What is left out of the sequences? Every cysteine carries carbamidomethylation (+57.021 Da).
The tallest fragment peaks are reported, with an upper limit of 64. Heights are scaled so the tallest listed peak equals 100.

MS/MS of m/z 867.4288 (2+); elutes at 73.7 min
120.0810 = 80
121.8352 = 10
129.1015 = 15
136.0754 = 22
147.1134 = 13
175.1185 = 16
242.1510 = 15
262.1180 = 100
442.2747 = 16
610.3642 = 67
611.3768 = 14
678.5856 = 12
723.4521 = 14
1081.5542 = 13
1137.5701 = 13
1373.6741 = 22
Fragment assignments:
120.0810 immonium F
136.0754 immonium Y
175.1185 y1+
242.1510 internal QL
262.1180 b2+
442.2747 y4+
610.3642 y6+
723.4521 y7+
1081.5542 y10+
1373.6741 y12+
Top candidate: FNVYEDDQLPAPAVR
Match probability: 99%
Intensity explained: 82%
Backbone bonds with an ion: 7 of 14
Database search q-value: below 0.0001
Observed mass: 1732.843 Da

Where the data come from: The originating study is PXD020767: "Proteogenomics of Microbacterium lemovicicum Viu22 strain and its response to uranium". In terms of species, the sample is from Microbacterium sp. LEw-1055. Recorded for this sample: strain: Viu22. Enzyme: trypsin. Recorded on Q Exactive HF.